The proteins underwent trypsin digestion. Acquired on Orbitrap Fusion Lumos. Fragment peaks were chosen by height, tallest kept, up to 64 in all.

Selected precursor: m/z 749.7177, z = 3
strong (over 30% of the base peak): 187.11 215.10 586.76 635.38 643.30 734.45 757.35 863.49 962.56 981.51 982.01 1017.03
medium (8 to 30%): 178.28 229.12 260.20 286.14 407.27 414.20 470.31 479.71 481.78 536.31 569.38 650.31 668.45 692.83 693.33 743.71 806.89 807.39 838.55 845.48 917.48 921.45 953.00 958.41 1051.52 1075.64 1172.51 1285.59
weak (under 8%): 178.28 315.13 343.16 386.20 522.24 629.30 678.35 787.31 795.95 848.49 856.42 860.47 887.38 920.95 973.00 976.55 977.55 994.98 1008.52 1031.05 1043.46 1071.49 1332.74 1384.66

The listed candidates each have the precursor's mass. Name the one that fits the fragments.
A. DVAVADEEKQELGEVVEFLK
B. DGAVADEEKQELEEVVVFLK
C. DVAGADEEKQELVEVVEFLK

C = DVAGADEEKQELVEVVEFLK.

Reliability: 99%
Explained peaks:
260.20  y2
407.27  y3
536.31  y4
635.38  y5
734.45  y6
863.49  y7
962.56  y8
481.78  y8++
1075.64  y9
1332.74  y11
917.48  y15++
953.00  y16++
981.51  y17++
1017.03  y18++
678.35  y18+++
215.10  b2
286.14  b3
343.16  b4
414.20  b5
787.31  b8
1043.46  b10
522.24  b10++
1172.51  b11
586.76  b11++
1285.59  b12
643.30  b12++
1384.66  b13
692.83  b13++
757.35  b14++
806.89  b15++
856.42  b16++
920.95  b17++
845.48  y7-H2O
973.00  y17-NH3++
1008.52  y18-NH3++
187.11  a2
386.20  a5
743.71  parent-H2O+++
229.12  internal VE
315.13  internal AGAD
693.33  b13++ M+1
807.39  b15++ M+1
921.45  b17++ M+1
982.01  y17++ M+1